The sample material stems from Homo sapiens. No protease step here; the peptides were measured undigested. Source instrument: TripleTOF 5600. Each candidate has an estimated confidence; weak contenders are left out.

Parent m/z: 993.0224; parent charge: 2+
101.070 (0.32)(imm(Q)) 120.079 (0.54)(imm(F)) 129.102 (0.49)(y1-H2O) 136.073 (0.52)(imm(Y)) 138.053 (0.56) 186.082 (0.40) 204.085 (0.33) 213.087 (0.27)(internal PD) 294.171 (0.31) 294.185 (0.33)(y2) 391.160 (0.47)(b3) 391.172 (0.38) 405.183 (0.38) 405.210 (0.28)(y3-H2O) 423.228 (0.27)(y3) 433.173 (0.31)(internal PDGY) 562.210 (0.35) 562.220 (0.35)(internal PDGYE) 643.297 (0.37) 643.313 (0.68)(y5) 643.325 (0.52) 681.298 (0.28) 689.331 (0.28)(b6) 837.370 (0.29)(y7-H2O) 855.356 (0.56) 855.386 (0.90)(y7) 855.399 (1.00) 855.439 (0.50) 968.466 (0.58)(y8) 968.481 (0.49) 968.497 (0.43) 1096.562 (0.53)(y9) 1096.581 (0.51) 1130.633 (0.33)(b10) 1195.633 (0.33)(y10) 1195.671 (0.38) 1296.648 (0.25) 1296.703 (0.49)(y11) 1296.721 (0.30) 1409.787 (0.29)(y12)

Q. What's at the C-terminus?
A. K, that is, lysine.

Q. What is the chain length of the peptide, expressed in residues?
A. Peptide length = 17 residues.

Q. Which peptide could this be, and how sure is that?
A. FDQANLTVKLPDGYEFK (very strong)